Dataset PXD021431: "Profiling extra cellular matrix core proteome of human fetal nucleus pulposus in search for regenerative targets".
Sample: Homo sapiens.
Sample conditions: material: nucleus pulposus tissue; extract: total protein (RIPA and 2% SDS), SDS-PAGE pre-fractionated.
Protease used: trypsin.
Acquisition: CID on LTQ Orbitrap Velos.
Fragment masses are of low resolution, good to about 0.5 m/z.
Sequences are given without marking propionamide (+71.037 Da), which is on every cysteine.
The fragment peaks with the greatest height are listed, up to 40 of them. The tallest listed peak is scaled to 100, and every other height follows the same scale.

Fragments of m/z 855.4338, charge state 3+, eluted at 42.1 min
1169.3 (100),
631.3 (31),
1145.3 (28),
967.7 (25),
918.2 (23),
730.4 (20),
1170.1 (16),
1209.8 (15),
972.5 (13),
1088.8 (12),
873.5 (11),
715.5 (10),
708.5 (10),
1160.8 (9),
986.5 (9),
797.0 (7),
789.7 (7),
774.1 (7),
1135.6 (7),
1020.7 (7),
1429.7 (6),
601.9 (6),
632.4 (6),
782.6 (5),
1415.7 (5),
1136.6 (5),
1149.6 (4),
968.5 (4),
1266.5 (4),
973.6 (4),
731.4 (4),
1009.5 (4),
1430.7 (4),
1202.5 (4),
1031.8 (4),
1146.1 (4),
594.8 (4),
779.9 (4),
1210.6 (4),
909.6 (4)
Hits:
1. NIPTVNE[+14.0157]NLENYYLE[+14.0157]VNQLEK | doubtful
2. NIPTVNE[+14.0157]NLE[+14.0157]NYYLEVNQLEK | doubtful
The peaks do not settle the modification site.
Annotated peaks for the leading candidate:
1169.3 (100) (y19 2+),
631.3 (31) (y5),
1145.3 (28) (b19 2+),
967.7 (25) (b16 2+),
918.2 (23) (b15 2+),
730.4 (20) (y6),
1170.1 (16) (?),
1209.8 (15) (b20 2+),
972.5 (13) (?),
1088.8 (12) (b18 2+),
873.5 (11) (y7),
715.5 (10) (?),
708.5 (10) (b12 2+),
1160.8 (9) (?),
986.5 (9) (y8),
797.0 (7) (?),
789.7 (7) (?),
774.1 (7) (?),
1135.6 (7) (?),
1020.7 (7) (y16 2+),
1429.7 (6) (?),
601.9 (6) (?),
632.4 (6) (y5 iso1),
782.6 (5) (?),
1415.7 (5) (b12),
1136.6 (5) (?),
1149.6 (4) (y9),
968.5 (4) (?),
1266.5 (4) (?),
973.6 (4) (?),
731.4 (4) (y6 iso1),
1009.5 (4) (b9),
1430.7 (4) (?),
1202.5 (4) (?),
1031.8 (4) (?),
1146.1 (4) (?),
594.8 (4) (?),
779.9 (4) (?),
1210.6 (4) (?),
909.6 (4) (?)